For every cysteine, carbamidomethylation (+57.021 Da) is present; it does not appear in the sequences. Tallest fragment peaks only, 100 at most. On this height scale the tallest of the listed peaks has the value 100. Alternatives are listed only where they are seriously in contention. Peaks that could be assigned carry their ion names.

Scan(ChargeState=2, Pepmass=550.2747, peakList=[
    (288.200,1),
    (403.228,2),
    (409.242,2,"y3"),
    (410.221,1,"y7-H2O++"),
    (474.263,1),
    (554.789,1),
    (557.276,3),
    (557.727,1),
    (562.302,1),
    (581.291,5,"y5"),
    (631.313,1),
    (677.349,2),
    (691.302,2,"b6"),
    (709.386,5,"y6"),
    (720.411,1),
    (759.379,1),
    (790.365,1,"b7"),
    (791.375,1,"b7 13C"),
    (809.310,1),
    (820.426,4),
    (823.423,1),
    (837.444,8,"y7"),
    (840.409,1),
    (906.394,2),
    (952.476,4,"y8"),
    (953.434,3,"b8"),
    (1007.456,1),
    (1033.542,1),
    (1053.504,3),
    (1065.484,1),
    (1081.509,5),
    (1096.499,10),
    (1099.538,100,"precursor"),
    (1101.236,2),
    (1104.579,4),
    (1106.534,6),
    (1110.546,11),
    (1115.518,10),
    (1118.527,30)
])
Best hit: FDQKGDVYK
Match probability: 99%
Not ruled out: none
Modified residues: none | Theoretical neutral mass: 1098.5346 Da | Precursor error: +0.2 ppm | Explained intensity: 55% | Cleavages seen: 7 of 8 | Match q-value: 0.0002 | Source protein: Lipoamide acyltransferase component of branched-chain alpha-keto acid dehydrogenase complex, mitochondrial (Dbt, P53395) | Species: Mus musculus | Residues the ladder does not order: G5-D6

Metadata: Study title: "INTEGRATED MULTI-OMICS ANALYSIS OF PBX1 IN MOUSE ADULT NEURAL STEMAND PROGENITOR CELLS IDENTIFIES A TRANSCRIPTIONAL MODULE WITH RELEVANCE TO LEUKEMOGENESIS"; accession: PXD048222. Source species: Mus musculus. The proteins were cleaved with trypsin. Spectra were acquired on timsTOF Pro 2. Peaks come from MaxQuant's processed lists, in which most multiply charged fragments are given as 1+.